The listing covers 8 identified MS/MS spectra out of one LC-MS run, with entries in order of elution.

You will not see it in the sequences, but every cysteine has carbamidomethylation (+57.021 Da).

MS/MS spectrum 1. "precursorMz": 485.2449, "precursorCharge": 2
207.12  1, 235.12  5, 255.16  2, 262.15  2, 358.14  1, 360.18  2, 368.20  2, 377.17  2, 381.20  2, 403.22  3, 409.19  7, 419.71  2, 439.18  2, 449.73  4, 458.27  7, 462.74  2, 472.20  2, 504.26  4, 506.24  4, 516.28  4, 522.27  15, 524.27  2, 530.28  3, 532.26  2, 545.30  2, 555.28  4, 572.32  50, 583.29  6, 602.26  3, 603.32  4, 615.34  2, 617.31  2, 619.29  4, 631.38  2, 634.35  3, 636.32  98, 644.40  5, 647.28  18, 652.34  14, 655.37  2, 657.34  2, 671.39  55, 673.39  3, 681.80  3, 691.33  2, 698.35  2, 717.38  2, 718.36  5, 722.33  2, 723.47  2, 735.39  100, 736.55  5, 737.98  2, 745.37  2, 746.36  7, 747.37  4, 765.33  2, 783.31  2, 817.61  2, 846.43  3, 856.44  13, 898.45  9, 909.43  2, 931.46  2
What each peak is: 262.15 y2 +SR; 409.19 y3 +M[+15.9949]; 522.27 y4 +I; 636.32 y5 +N; 735.39 y6 +V; 368.20 y6²⁺; 898.45 y7 +Y; 449.73 y7²⁺; 504.26 y4-H2O; 572.32 y5-CH4SO; 619.29 y5-NH3; 671.39 y6-CH4SO; 717.38 y6-H2O; 718.36 y6-NH3; 207.12 a2
Match: AYVNIM[+15.9949]SR (99%)
Elemental formula: C41H68N12O13S; Precursor error: +0.3 ppm

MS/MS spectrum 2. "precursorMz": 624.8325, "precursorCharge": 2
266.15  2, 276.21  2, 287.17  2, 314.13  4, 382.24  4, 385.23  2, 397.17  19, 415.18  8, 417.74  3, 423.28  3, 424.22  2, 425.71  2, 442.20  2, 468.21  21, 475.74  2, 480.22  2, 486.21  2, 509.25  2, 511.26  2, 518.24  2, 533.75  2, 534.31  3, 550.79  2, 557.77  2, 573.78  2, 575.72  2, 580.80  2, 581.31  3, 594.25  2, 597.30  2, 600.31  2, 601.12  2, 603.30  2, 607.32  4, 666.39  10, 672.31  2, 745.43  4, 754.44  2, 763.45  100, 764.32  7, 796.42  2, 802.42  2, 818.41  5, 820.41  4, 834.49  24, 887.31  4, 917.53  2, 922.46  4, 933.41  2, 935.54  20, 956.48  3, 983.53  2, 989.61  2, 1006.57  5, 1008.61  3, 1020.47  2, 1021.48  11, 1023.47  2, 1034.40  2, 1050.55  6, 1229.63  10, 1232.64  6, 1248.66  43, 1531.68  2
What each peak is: 666.39 y6; 763.45 y7 +P; 834.49 y8 +A; 417.74 y8²⁺; 935.54 y9 +T; 1006.57 y10 +A; 314.13 b3 +[+42.0106]-AEA; 415.18 b4 +T; 745.43 y7-H2O; 917.53 y9-H2O; 397.17 b4-H2O; 468.21 b5-H2O; 1248.66 p
Match: [+42.0106]-AEATAPPALHTK (90%)
Elemental formula: C55H89N15O18; Precursor error: -0.4 ppm

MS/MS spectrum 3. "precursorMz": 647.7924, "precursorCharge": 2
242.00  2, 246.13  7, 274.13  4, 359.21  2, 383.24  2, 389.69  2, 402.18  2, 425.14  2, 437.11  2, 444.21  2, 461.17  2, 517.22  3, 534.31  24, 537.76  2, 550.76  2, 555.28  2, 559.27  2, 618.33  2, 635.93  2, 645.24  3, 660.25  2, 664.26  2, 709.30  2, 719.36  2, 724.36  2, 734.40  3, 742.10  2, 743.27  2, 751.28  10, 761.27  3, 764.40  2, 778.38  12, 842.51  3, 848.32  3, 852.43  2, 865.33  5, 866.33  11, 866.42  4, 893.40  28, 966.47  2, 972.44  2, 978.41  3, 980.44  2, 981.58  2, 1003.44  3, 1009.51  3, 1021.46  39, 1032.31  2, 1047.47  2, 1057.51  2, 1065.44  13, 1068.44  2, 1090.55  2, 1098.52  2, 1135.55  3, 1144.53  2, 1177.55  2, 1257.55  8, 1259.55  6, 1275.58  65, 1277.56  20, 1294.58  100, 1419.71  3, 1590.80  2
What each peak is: 534.31 y4; 778.38 y6 +ED; 389.69 y6²⁺; 893.40 y7 +D; 1021.46 y8 +Q; 402.18 b3 +CLQ; 761.27 b6 +DED; 1003.44 y8-H2O; 743.27 b6-H2O; 246.13 a2; 1294.58 p
Match: CLQDEDPYVR (90%)
Elemental formula: C54H83N15O20S; Precursor error: +3.3 ppm

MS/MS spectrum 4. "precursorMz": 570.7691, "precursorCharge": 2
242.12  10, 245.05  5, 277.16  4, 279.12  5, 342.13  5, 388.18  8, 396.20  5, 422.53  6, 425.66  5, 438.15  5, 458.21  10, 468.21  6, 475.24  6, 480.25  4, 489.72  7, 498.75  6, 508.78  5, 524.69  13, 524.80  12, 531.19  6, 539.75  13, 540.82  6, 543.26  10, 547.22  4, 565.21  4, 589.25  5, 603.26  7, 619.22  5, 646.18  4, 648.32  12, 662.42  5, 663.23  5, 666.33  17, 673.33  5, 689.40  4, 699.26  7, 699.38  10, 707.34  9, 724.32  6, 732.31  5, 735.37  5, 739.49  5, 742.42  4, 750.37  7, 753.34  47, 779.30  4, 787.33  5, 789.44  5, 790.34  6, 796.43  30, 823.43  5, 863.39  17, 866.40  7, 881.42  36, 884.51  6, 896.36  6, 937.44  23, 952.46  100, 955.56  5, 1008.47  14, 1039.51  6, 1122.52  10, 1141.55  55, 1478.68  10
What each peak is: 480.25 y4; 666.33 y5 +W; 881.42 y7 +QS; 952.46 y8 +A; 388.18 b4; 648.32 y5-H2O
Match: TSAQSWFADK (98%)
Elemental formula: C51H73N13O17; Precursor error: -1.0 ppm

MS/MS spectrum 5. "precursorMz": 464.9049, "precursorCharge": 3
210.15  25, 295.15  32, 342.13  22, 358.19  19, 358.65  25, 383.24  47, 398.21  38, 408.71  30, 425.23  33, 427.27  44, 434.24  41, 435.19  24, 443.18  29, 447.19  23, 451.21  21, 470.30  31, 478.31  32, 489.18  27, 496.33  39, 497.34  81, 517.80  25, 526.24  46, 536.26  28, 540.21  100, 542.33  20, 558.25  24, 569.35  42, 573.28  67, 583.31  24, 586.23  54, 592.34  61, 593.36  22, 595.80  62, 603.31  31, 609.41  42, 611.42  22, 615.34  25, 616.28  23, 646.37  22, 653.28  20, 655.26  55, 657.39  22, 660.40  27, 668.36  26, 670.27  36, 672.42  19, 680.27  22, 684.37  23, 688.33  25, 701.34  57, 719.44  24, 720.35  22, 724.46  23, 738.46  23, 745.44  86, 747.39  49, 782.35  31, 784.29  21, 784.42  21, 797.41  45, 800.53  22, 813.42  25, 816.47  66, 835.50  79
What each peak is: 383.24 y3 +HVK; 496.33 y4 +L; 609.41 y5 +L; 738.46 y6 +E; 835.50 y7 +P; 342.13 b3 +DPE; 443.18 b4 +T; 655.26 b6 +DP; 784.29 b7 +E; 540.21 b5-H2O
Match: DPETDPELLHVK (99%)
Elemental formula: C61H97N15O22; Precursor error: -0.3 ppm

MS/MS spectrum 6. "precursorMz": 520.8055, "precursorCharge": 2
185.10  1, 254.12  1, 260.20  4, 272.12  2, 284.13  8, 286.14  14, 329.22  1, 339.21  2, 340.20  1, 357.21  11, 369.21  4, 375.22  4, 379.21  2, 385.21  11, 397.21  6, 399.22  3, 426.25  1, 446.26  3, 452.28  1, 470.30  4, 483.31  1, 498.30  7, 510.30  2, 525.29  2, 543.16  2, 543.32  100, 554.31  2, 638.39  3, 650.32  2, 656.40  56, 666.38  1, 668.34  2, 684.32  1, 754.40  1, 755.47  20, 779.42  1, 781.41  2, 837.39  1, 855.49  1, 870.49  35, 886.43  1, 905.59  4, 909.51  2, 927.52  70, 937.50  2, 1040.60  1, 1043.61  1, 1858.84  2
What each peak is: 260.20 y2 +LK; 375.22 y3 +D; 446.26 y4 +A; 543.32 y5 +P; 656.40 y6 +I; 755.47 y7 +V; 870.49 y8 +D; 927.52 y9 +G; 286.14 b3 +LGD; 385.21 b4 +V; 498.30 b5 +I; 666.38 b7 +PA; 781.41 b8 +D; 357.21 y3-H2O; 638.39 y6-H2O; 909.51 y9-H2O; 470.30 a5; 1040.60 p; 272.12 internal GDV; 284.13 internal PAD; 397.21 internal IPAD
Match: LGDVIPADLK (99%)
Elemental formula: C47H81N11O15; Precursor error: +4.9 ppm

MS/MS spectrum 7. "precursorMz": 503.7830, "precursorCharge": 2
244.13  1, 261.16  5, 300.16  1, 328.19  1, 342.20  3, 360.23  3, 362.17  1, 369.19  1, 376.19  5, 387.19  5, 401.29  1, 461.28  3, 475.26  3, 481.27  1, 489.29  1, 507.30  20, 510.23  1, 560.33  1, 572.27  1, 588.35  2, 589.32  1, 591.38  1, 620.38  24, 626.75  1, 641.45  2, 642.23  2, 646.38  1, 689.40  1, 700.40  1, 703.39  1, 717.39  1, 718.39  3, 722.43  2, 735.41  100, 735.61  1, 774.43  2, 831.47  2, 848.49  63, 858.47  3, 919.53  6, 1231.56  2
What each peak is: 360.23 y3 +VNK; 507.30 y4 +F; 620.38 y5 +I; 735.41 y6 +D; 848.49 y7 +I; 919.53 y8 +A; 387.19 b4; 244.13 y2-NH3; 489.29 y4-H2O; 717.39 y6-H2O; 718.39 y6-NH3; 261.16 internal IF; 300.16 internal AID; 342.20 internal IDI; 376.19 internal DIF
Match: SAIDIFVNK (99%)
Elemental formula: C46H75N11O14; Precursor error: +1.9 ppm

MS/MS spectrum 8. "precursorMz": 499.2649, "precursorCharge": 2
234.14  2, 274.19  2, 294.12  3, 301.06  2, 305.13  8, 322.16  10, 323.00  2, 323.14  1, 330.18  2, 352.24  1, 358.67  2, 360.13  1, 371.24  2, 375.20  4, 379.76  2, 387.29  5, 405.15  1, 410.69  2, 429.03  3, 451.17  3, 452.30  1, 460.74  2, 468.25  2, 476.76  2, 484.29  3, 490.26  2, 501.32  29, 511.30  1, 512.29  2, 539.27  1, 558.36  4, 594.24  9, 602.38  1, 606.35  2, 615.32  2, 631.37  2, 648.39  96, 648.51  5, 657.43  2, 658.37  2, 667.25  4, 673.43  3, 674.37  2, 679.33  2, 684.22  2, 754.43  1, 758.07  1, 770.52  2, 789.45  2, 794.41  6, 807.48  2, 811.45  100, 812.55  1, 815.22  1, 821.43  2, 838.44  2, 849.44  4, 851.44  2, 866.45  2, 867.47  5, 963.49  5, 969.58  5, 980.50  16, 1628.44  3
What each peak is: 274.19 y2 +VR; 501.32 y4 +NL; 648.39 y5 +F; 811.45 y6 +Y; 484.29 y4-NH3; 794.41 y6-NH3; 594.24 b4-NH3; 490.26 p-H2O²⁺; 375.20 internal FNL
Match: WYFNLVR (90%)
Elemental formula: C50H68N12O10; Precursor error: -2.9 ppm

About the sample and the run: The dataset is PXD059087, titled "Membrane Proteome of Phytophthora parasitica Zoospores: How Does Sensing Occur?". In terms of species, the sample is from Phytophthora nicotianae. Sample details: material: zoospore flagella membrane fraction; time: zoospore stage; medium: V8 liquid medium, then 2% water agar for 7 days, zoospores released in water; extract: membrane-enriched (Mem-PER), SDS-PAGE gel band in-gel tryptic digest. Proteins were subjected to digestion with trypsin. The instrument in this experiment was timsTOF Pro.